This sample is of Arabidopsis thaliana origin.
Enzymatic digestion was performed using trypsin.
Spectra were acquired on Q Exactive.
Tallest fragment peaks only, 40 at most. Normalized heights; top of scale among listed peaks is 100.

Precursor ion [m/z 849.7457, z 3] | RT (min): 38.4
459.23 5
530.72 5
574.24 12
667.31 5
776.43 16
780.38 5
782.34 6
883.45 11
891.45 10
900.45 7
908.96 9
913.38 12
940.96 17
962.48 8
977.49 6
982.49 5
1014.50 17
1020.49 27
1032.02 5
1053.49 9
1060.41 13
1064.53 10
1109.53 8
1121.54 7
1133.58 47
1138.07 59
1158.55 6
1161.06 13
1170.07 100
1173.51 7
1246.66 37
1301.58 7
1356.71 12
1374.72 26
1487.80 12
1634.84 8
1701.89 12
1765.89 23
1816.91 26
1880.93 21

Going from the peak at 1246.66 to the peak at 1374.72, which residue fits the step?
Subtraction gives 128.06, which matches the residue mass of glutamine (Q) (128.06).

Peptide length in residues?
Residues: 22.

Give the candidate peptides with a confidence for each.
AHPDVFN[Deamidated]MM[Oxidation]LQILEDGRLTDSK (95%) or AHPDVFN[Deamidated]M[Oxidation]MLQILEDGRLTDSK (5%)
Too few site-determining ions to place the modification firmly.

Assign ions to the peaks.
internal PDVF: 459.23
b9++: 530.72
b6: 667.31
y7: 776.43
y20+++: 780.38
b7: 782.34
y15++: 883.45
y8: 891.45
y16-CH4SO++: 908.96
b8: 913.38
y16++: 940.96
y17-CH4SO++: 982.49
y17++: 1014.50
y9: 1020.49
b9: 1060.41
y19++: 1121.54
y10: 1133.58
y20-CH4SO++: 1138.07
y20-H2O++: 1161.06
y20++: 1170.07
b10: 1173.51
y11: 1246.66
b11: 1301.58
y12-H2O: 1356.71
y12: 1374.72
y13: 1487.80
y14: 1634.84
y15-CH4SO: 1701.89
y15: 1765.89
y16-CH4SO: 1816.91
y16: 1880.93